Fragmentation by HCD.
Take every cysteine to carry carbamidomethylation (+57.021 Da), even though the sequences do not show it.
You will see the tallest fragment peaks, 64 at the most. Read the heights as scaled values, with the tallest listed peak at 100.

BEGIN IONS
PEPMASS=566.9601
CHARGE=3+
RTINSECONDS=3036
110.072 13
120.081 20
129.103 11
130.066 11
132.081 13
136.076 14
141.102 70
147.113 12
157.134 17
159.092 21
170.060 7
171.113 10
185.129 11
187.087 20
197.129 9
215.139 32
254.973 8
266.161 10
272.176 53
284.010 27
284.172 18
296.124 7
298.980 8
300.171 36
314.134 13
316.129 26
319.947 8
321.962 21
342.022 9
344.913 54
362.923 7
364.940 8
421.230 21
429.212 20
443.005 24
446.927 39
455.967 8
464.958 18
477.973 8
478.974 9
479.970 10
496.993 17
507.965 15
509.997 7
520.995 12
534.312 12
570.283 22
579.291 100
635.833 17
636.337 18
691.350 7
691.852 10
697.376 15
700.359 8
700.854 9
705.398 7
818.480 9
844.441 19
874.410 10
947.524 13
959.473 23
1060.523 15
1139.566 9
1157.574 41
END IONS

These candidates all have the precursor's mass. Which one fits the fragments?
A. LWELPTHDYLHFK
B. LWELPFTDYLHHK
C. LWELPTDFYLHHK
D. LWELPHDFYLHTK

Answer: C
Number of matched b and y ions: 9 for A, 12 for B, 14 for C and 8 for D.

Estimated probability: 99%
Marked peaks: 110.072: immonium H, 120.081: immonium F, 129.103: y1-H2O, 136.076: immonium Y, 147.113: y1, 159.092: immonium W, 266.161: y2-H2O, 272.176: a2, 284.172: y2, 296.124: internal PTD-H2O, 300.171: b2, 314.134: internal PTD, 316.129: internal WE, 421.230: y3, 429.212: b3, 534.312: y4, 570.283: y9-H2O++, 579.291: y9++, 635.833: y10++, 636.337: y10++ isotope, 691.350: y11-H2O++, 691.852: y11-H2O++ isotope, 697.376: y5, 700.359: y11++, 844.441: y6, 959.473: y7, 1060.523: y8, 1139.566: y9-H2O, 1157.574: y9